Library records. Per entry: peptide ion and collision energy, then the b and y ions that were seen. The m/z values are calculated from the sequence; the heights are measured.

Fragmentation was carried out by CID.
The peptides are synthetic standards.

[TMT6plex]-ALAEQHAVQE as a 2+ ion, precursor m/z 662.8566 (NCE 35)
> 276.119 5 (y2)
> 301.207 1 (b1)
> 375.187 4 (y3)
> 414.291 3 (b2)
> 440.248 25 (b6^2)
> 446.225 2 (y4)
> 456.215 1 (y8^2)
> 475.766 53 (b7^2)
> 485.328 3 (b3)
> 512.757 3 (y9^2)
> 525.301 87 (b8^2)
> 583.283 8 (y5)
> 589.330 100 (b9^2)
> 614.371 18 (b4)
> 711.342 3 (y6)
> 742.430 14 (b5)
> 879.489 11 (b6)
> 911.422 1 (y8)
> 950.526 16 (b7)
> 1024.506 1 (y9)
> 1049.594 24 (b8)

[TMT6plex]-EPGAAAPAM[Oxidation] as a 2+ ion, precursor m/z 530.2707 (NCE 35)
> 166.053 4 (y1)
> 237.090 2 (y2)
> 334.143 80 (y3)
> 359.213 3 (b1)
> 405.180 7 (y4)
> 476.217 2 (y5)
> 513.287 2 (b3)
> 584.324 2 (b4)
> 655.361 8 (b5)
> 701.329 3 (y8)
> 726.398 100 (b6)
> 894.488 6 (b8)

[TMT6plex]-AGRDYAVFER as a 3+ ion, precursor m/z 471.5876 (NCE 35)
> 175.119 19 (y1)
> 257.669 5 (b3^2)
> 301.207 3 (b1)
> 304.162 2 (y2)
> 315.182 24 (b4^2)
> 358.229 5 (b2)
> 392.703 3 (y6^2)
> 396.714 7 (b5^2)
> 432.232 7 (b6^2)
> 450.217 68 (y7^2)
> 451.230 40 (y3)
> 481.766 6 (b7^2)
> 514.330 4 (b3)
> 528.267 1 (y8^2)
> 550.298 15 (y4)
> 555.301 29 (b8^2)
> 556.778 6 (y9^2)
> 619.822 100 (b9^2)
> 621.336 20 (y5)
> 629.357 44 (b4)
> 784.399 11 (y6)
> 899.426 1 (y7)
> 962.526 1 (b7)

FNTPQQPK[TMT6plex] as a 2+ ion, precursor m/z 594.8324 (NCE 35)
> 262.119 10 (b2)
> 363.166 11 (b3)
> 365.226 2 (y4^2)
> 376.276 8 (y1)
> 413.753 100 (y5^2)
> 460.219 1 (b4)
> 464.277 59 (y6^2)
> 473.328 95 (y2)
> 521.298 1 (y7^2)
> 588.278 3 (b5)
> 601.387 12 (y3)
> 716.336 26 (b6)
> 729.446 4 (y4)
> 813.389 1 (b7)
> 826.498 33 (y5)
> 927.546 4 (y6)

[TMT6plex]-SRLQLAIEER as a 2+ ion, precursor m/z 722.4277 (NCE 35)
> 304.162 57 (y2)
> 414.269 1 (b5^2)
> 429.738 2 (y7^2)
> 433.204 2 (y3)
> 449.787 5 (b6^2)
> 473.303 7 (b2)
> 506.329 5 (b7^2)
> 546.288 3 (y4)
> 564.330 2 (y9^2)
> 570.851 14 (b8^2)
> 586.387 3 (b3)
> 617.325 9 (y5)
> 635.372 27 (b9^2)
> 730.409 3 (y6)
> 827.530 3 (b5)
> 858.468 7 (y7)
> 898.567 9 (b6)
> 971.552 14 (y8)
> 1011.651 7 (b7)
> 1127.653 1 (y9)
> 1140.694 100 (b8)
> 1269.736 48 (b9)

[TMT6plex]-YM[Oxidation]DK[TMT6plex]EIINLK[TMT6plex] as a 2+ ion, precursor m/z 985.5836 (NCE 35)
> 376.276 18 (y1)
> 393.234 4 (b1)
> 489.360 12 (y2)
> 540.269 1 (b2)
> 603.403 25 (y3)
> 627.844 3 (b6^2)
> 655.296 29 (b3)
> 658.439 100 (y7^2)
> 684.386 1 (b7^2)
> 715.953 4 (y8^2)
> 716.487 17 (y4)
> 741.407 8 (b8^2)
> 789.470 4 (y9^2)
> 797.949 10 (b9^2)
> 829.571 17 (y5)
> 958.613 8 (y6)
> 1012.554 3 (b4)
> 1141.596 7 (b5)
> 1254.680 9 (b6)
> 1315.871 57 (y7)
> 1367.765 14 (b7)
> 1430.898 4 (y8)
> 1481.807 7 (b8)
> 1577.934 4 (y9)
> 1594.891 10 (b9)

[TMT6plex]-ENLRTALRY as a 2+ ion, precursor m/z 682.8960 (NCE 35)
> 359.213 6 (b1)
> 371.724 1 (b4^2)
> 422.248 3 (b5^2)
> 473.256 3 (b2)
> 503.793 24 (y8^2)
> 514.309 5 (b7^2)
> 522.303 4 (y4)
> 586.340 3 (b3)
> 592.359 100 (b8^2)
> 623.351 5 (y5)
> 742.441 4 (b4)
> 843.489 1 (b5)
> 892.536 1 (y7)
> 914.526 1 (b6)
> 1006.579 3 (y8)
> 1027.610 6 (b7)

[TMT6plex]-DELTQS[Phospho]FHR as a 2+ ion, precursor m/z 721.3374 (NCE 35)
> 312.178 7 (y2)
> 345.197 26 (b1)
> 377.655 5 (y5^2)
> 428.179 2 (y6^2)
> 459.246 20 (y3)
> 474.240 16 (b2)
> 484.721 2 (y7^2)
> 549.242 5 (y8^2)
> 587.324 9 (b3)
> 626.245 17 (y4)
> 634.281 8 (b8^2)
> 688.371 100 (b4)
> 754.303 3 (y5)
> 816.430 7 (b5)
> 855.351 6 (y6)
> 968.435 9 (y7)
> 983.428 2 (b6)
> 1097.478 10 (y8)
> 1267.556 13 (b8)